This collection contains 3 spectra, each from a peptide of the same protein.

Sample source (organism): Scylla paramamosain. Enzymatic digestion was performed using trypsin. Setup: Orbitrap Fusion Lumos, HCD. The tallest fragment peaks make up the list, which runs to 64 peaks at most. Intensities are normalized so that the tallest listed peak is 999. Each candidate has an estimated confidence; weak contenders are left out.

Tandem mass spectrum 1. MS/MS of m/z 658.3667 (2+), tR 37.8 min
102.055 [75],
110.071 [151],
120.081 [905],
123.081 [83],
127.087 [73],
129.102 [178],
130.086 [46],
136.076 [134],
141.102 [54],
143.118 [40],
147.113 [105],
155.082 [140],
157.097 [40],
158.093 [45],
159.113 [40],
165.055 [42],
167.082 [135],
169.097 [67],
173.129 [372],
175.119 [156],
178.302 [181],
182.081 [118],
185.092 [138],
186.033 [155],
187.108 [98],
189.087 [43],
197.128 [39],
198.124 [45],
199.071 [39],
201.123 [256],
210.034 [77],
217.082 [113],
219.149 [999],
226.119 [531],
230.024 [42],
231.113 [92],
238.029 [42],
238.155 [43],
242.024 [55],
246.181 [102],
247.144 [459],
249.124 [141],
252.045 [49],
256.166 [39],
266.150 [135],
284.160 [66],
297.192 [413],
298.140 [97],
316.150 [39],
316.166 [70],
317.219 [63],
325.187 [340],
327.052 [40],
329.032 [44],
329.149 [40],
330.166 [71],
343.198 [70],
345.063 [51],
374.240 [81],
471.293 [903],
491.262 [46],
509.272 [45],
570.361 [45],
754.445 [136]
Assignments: 147.113: y1 +K, 246.181: y2 +V, 317.219: y3 +A, 374.240: y4 +G, 471.293: y5 +P, 570.361: y6 +V, 754.445: y8 +PS, 247.144: b2 +VF, 129.102: y1-H2O, 130.086: y1-NH3, 219.149: a2, 127.087: internal PG-CO, 155.082: internal PG, 157.097: internal PS-CO, 159.113: internal VS-CO, 167.082: internal PS-H2O, 169.097: internal VS-H2O, 185.092: internal PS, 187.108: internal VS, 189.087: internal SE-CO, 197.128: internal VP, 199.071: internal SE-H2O, 217.082: internal SE, 226.119: internal PGA, 266.150: internal PSV-H2O, 284.160: internal PSV, 298.140: internal VSE-H2O, 316.150: internal VSE, 325.187: internal VPGA, 509.272: internal PSVPGA, 102.055: imm(E), 120.081: imm(F)
Suggested sequence: VFVSEPSVPGAVK
Match confidence: very strong, 99%

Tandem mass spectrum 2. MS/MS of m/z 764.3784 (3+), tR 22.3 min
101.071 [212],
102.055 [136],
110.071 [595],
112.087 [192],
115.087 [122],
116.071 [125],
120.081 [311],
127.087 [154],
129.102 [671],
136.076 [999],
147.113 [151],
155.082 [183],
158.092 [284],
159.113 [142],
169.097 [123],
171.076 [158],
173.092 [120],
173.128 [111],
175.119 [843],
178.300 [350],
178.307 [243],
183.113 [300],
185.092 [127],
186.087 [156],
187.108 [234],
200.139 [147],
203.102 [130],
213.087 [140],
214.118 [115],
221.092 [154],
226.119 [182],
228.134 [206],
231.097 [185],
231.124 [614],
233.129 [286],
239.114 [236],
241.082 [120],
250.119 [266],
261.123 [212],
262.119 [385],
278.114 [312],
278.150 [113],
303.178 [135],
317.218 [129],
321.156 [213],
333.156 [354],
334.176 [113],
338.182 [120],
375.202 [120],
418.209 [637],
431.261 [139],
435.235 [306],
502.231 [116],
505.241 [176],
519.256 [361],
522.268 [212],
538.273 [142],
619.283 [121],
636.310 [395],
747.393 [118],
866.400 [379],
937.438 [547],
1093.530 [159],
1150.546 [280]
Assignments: 175.119: y1 +R, 338.182: y2 +Y, 435.235: y3 +P, 522.268: y4 +S, 636.310: y5 +N, 866.400: y7 +TE, 937.438: y8 +A, 1093.530: y10 +GV, 1150.546: y11 +G, 538.273: b5, 158.092: y1-NH3, 321.156: y2-NH3, 418.209: y3-NH3, 505.241: y4-NH3, 619.283: y5-NH3, 261.123: b5-NH3(2+), 747.393: b7-H2O, 155.082: internal AT-H2O, 173.092: internal AT, 185.092: internal SP, 200.139: internal VQ-CO, 203.102: internal TE-CO, 213.087: internal TE-H2O, 214.118: internal VN, 221.092: internal YG, 228.134: internal VQ, 231.097: internal TE, 239.114: internal HT, 250.119: internal NY-CO, 278.114: internal NY, 101.071: imm(Q), 102.055: imm(E), 110.071: imm(H), 112.087: imm(R-NH3), 136.076: imm(Y)
Suggested sequence: GNKHTVQVNYGGVATENSPYR
Match confidence: very strong, 99%

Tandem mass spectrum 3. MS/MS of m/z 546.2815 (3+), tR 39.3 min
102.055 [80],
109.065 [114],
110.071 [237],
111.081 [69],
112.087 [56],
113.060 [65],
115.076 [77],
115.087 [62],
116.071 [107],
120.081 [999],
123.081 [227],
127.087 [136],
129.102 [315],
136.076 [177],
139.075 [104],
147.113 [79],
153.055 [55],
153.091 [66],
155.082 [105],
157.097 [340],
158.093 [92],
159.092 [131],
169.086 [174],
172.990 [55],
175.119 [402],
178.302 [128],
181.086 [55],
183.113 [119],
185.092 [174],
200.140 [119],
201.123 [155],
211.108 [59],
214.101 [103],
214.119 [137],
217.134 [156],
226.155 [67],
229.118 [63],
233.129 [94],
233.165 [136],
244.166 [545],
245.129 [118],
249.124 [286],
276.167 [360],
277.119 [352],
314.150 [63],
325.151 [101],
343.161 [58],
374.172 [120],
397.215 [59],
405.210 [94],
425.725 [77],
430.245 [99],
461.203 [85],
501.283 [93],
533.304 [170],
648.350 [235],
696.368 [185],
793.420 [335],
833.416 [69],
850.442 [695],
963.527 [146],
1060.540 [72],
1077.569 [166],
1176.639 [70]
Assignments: 175.119: y1 +R, 276.167: y2 +T, 405.210: y3 +E, 533.304: y4 +K, 696.368: y5 +Y, 793.420: y6 +P, 397.215: y6(2+), 850.442: y7 +G, 425.725: y7(2+), 963.527: y8 +I, 1077.569: y9 +N, 1176.639: y10 +V, 185.092: b2 +SP, 461.203: b4 +FE, 158.093: y1-NH3, 833.416: y7-NH3, 1060.540: y9-NH3, 314.150: b3-H2O, 157.097: a2, 127.087: internal GP-CO, 155.082: internal GP, 201.123: internal EV-CO, 211.108: internal EV-H2O, 214.119: internal VN, 217.134: internal PF-CO, 229.118: internal EV, 245.129: internal PF, 249.124: internal FE-CO, 277.119: internal FE, 325.151: internal EVN-H2O, 343.161: internal EVN, 374.172: internal PFE, 102.055: imm(E), 112.087: imm(R-NH3), 120.081: imm(F), 136.076: imm(Y)
Suggested sequence: SPFEVNIGPYKETR
Match confidence: very strong, 99%

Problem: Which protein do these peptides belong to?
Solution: Calponin-homology (CH) domain-containing protein (O3P69_012876, A0AAW0TUK1).

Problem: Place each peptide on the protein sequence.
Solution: SPFEVNIGPYKETR (559-572), GNKHTVQVNYGGVATENSPYR (732-752), VFVSEPSVPGAVK (753-765).

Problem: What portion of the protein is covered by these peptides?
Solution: 48 of 1153 residues (4%).